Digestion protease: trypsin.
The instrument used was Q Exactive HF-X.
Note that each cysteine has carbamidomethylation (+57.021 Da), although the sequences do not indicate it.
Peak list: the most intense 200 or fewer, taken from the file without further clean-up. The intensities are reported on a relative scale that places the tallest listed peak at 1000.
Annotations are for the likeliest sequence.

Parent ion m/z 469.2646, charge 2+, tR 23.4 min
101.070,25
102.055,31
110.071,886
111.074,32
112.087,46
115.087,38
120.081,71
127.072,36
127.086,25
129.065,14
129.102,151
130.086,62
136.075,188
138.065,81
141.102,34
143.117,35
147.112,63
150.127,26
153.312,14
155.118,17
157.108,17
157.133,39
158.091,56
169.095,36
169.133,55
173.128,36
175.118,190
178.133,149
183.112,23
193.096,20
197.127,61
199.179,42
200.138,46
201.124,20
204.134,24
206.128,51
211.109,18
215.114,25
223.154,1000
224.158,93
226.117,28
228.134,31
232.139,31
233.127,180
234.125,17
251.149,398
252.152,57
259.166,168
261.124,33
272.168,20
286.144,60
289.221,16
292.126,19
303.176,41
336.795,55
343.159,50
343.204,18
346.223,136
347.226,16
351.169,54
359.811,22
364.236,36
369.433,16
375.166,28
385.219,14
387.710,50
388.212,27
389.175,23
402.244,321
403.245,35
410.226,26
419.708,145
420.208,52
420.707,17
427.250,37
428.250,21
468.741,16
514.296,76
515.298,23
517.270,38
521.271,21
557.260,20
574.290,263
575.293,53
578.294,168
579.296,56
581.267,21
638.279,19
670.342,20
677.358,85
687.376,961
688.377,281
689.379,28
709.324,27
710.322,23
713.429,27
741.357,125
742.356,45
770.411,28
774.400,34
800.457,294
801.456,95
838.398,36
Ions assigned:
- 101.070: int(AG-CO)
- 110.071: Imm-H
- 111.074: Imm-H 13C
- 112.087: Imm-R-NH3
- 129.065: int(AG)
- 157.108: y1-H2O
- 158.091: y1-NH3
- 175.118: y1
- 215.114: y2-NH3
- 223.154: a2
- 224.158: a2 13C
- 228.134: int(VAG)
- 232.139: y2
- 251.149: b2
- 252.152: b2 13C
- 303.176: y3
- 343.159: int(GDVA)
- 346.223: b3-H2O
- 347.226: b3-H2O 13C
- 364.236: b3
- 385.219: y4-NH3
- 402.244: y4
- 403.245: y4 13C
- 517.270: y5
- 557.260: y6-NH3
- 574.290: y6
- 575.293: y6 13C
- 687.376: y7
- 688.377: y7 13C
- 689.379: y7 13C2
- 800.457: y8
- 801.456: y8 13C
Peptide matches:
#1 HIIGDVAGR	very high, 99%
Modifications: none | Precursor mass error: +0.6 ppm | Intensity explained: 62% | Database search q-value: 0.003 | Cleavage: one end was not made by the enzyme